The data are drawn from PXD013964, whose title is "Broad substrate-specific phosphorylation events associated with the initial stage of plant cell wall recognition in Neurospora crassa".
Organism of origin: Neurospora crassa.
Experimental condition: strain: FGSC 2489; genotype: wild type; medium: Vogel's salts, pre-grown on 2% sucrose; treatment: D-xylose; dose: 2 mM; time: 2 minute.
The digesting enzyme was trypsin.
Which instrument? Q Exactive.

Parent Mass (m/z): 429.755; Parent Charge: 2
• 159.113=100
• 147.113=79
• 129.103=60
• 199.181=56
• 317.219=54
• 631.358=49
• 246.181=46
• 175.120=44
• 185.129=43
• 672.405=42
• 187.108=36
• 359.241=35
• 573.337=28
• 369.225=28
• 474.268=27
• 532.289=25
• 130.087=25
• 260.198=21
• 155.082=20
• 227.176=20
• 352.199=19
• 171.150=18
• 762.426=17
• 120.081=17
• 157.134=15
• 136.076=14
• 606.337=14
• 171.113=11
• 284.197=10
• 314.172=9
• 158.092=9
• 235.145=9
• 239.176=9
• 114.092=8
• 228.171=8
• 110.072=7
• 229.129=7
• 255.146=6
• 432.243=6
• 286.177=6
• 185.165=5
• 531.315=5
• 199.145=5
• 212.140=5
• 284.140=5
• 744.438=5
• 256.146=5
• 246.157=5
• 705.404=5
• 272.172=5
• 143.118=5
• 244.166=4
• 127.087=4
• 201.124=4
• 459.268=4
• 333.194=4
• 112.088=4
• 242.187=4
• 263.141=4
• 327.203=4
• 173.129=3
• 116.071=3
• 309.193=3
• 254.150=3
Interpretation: SVVVDLAR
Assignment confidence: 99%
Mods: none | Calculated monoisotopic mass: 857.4971 Da | Matched intensity: 30% | Cleavages seen: 6 of 7 | From protein: sphinganine-1-phosphate aldolase (NCU06761, Q1K8S9) | Protein positions: 560-567 | Organism: Neurospora crassa
Annotated peaks: 175.120 = y1+, 246.157 = y2+, 359.241 = y3+, 474.268 = y4+, 573.337 = y5+, 672.405 = y6+, 187.108 = b2+, 286.177 = b3+, 158.092 = y1-NH3+, 229.129 = y2-NH3+, 159.113 = a2+, 314.172 = internal-VVD, 112.088 = R-NH3 immonium